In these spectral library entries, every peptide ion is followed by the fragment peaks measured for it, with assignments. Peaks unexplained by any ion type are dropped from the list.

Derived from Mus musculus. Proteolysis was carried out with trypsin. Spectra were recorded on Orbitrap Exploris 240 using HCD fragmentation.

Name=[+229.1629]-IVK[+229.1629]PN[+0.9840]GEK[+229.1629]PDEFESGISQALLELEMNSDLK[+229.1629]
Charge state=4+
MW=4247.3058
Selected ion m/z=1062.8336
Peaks
215.139  7 [internal LE-CO]
216.098  7 [internal SQ]
230.170  22 [intact tag]
243.134  14 [internal LE]
287.135  7 [internal SQA]
343.254  6 [b1]
356.217  5 [internal LLE]
376.275  34 [y1]
400.293  8 [b3(2+)]
442.322  5 [b2]
489.359  46 [y2]
506.333  100 [b5(2+)]
589.691  9 [b10(3+)]
604.386  21 [y3]
691.418  32 [y4]
724.742  6 [b13(3+)]
772.760  19 [b15(3+)]
777.995  9 [b8(2+)]
788.434  8 [y5-NH3]
799.580  18 [b3]
805.461  49 [y5]
810.455  23 [b16(3+)]
839.467  25 [b17(3+)]
882.152  51 [b18(3+)]
884.034  21 [b10(2+)]
905.831  70 [b19(3+)]
919.475  7 [y6-NH3]
936.501  42 [y6]
943.526  18 [b20(3+)]
948.555  5 [b11(2+)]
981.222  5 [b21(3+)]
1011.659  28 [b5]
1022.092  5 [b12(2+)]
1024.233  7 [b22(3+)]
1047.531  7 [y7-H2O]
1048.521  7 [y7-NH3]
1065.544  37 [y7]
1086.611  8 [b13(2+)]
1130.128  6 [b14(2+)]
1158.637  13 [b15(2+)]
1178.629  21 [y8]
1215.181  15 [b16(2+)]
1249.694  6 [b17-H2O(2+)]
1258.694  11 [b17(2+)]
1290.652  6 [y9-NH3]
1307.670  18 [y9]
1322.724  11 [b18(2+)]
1358.243  19 [b19(2+)]
1414.787  8 [b20(2+)]
1420.756  11 [y10]
How sure: 0.98

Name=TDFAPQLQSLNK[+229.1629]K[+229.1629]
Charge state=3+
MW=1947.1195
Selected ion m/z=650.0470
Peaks
120.081  100 [imm(F)]
189.087  14 [a2]
191.118  4 [internal FA-CO]
198.123  10 [internal PQ-CO]
217.082  49 [b2]
219.112  4 [internal FA]
226.118  48 [internal PQ]
230.170  27 [intact tag]
235.108  3 [internal DF-CO]
263.102  4 [internal DF]
339.202  12 [internal PQL]
364.150  28 [b3]
367.270  5 [y2(2+)]
376.275  10 [y1]
424.291  9 [y3(2+)]
435.187  4 [b4]
467.260  4 [internal PQLQ]
480.834  10 [y4(2+)]
524.349  33 [y5(2+)]
579.376  3 [y6-H2O(2+)]
579.866  13 [y6-NH3(2+)]
588.378  43 [y6(2+)]
644.920  58 [y7(2+)]
699.942  4 [y8-H2O(2+)]
700.437  17 [y8-NH3(2+)]
708.949  21 [y8(2+)]
733.532  4 [y2]
748.964  6 [y9-NH3(2+)]
749.463  7 [y9-NH3(2+) M+1]
757.476  75 [y9(2+)]
792.993  7 [y10(2+)]
847.575  10 [y3]
960.659  5 [y4]
1047.692  14 [y5]
1175.750  7 [y6]
1288.834  8 [y7]
How sure: 0.99

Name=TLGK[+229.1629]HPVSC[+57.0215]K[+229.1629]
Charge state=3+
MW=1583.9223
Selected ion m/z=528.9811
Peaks
110.071  100 [imm(H)]
187.144  18 [a2]
197.128  11 [b2-H2O]
230.170  47 [intact tag]
235.119  4 [internal HP]
374.736  4 [b5-H2O(2+)]
376.276  18 [y1]
383.742  12 [b5(2+)]
401.229  5 [y5-H2O(2+)]
410.233  14 [y5(2+)]
415.286  10 [internal GK[+229.1629]]
432.268  5 [b6(2+)]
469.757  4 [y6-H2O(2+)]
536.306  16 [y2]
552.343  6 [internal GK[+229.1629]H]
601.423  12 [a4]
623.338  81 [y3]
629.418  25 [b4]
685.903  5 [y8(2+)]
722.406  23 [y4]
738.482  18 [a5]
766.476  22 [b5]
819.459  49 [y5]
How sure: 0.99

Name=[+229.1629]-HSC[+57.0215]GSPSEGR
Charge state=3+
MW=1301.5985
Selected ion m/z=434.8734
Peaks
110.071  15 [imm(H)]
133.043  19 [imm(C(cam))]
158.093  15 [y1-NH3]
175.119  31 [y1]
227.634  28 [b2(2+)]
230.170  29 [intact tag]
232.140  28 [y2]
273.137  24 [y5(2+)]
298.644  11 [b3-H2O(2+)]
307.650  13 [b3(2+)]
343.170  9 [y3-H2O]
344.156  9 [y3-NH3]
367.228  48 [b1]
370.670  12 [b5-H2O(2+)]
379.675  9 [b5(2+)]
448.215  33 [y4]
454.261  31 [b2]
528.242  9 [y5-NH3]
545.267  100 [y5]
614.294  8 [b3]
632.298  17 [y6]
671.313  18 [b4]
689.321  22 [y7]
740.328  11 [b5-H2O]
How sure: 0.99

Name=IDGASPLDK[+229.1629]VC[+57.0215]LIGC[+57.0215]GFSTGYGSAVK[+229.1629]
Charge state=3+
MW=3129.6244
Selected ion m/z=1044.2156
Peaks
120.081  11 [imm(F)]
133.043  9 [imm(C(cam))]
136.076  10 [imm(Y)]
201.123  7 [a2]
216.098  8 [internal GAS]
218.059  11 [internal GC[+57.0215]]
229.118  12 [b2]
230.170  41 [intact tag]
244.092  11 [internal DGA]
246.127  10 [internal C[+57.0215]L-CO]
274.122  10 [internal C[+57.0215]L]
275.081  10 [internal GC[+57.0215]G]
286.139  26 [b3]
326.171  10 [internal PLD]
329.182  6 [a4]
331.124  13 [internal DGAS]
357.176  7 [b4]
376.275  74 [y1]
426.198  8 [b5-H2O]
475.344  41 [y2]
546.381  34 [y3]
633.412  33 [y4]
683.428  17 [internal PLDK[+229.1629]]
690.434  100 [y5]
693.368  6 [b11(2+)]
782.496  25 [internal PLDK[+229.1629]V]
853.497  33 [y6]
910.519  68 [y7]
942.527  16 [internal PLDK[+229.1629]VC[+57.0215]]
1011.566  40 [y8]
1098.597  55 [y9]
1126.630  17 [b9]
1181.634  7 [y18(2+)]
1225.703  19 [b10]
1245.666  12 [y10]
1302.688  19 [y11]
1344.216  8 [y21(2+)]
1357.741  6 [a11]
1385.729  17 [b11]
1462.719  8 [y12]
1498.812  14 [b12]
1519.740  32 [y13]
1611.897  8 [b13]
1632.824  7 [y14]
How sure: 0.99